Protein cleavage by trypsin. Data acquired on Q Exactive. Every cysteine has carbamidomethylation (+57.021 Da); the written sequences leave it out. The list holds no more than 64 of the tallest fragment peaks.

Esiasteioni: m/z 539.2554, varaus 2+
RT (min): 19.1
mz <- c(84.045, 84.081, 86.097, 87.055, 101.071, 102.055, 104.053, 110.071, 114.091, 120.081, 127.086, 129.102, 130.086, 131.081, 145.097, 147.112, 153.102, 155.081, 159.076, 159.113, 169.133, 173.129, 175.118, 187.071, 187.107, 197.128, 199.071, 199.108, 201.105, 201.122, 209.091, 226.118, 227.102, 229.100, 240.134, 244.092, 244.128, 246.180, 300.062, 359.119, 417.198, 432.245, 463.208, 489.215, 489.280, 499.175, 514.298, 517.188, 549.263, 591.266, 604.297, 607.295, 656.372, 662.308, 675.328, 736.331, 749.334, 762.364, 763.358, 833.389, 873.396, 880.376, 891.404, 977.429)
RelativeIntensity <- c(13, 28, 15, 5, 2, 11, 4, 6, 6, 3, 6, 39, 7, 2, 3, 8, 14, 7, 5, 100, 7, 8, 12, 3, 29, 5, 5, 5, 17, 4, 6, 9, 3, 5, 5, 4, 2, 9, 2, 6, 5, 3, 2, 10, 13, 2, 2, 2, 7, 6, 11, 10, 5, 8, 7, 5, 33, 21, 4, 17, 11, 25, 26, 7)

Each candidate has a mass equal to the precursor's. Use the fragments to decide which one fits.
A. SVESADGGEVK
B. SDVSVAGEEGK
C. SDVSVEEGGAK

A; SVESADGGEVK. Matched b and y ions by option: 8 for A, 1 for B and 1 for C.

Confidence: 99%
Ions assigned:
84.045 immonium E-H2O
84.081 immonium K-NH3
102.055 immonium E
129.102 y1-H2O
130.086 y1-NH3
147.112 y1
159.113 a2
187.107 b2
244.092 internal ADG
246.180 y2
359.119 internal DGGE
432.245 y4
604.297 y6
675.328 y7
762.364 y8
873.396 y9-H2O
891.404 y9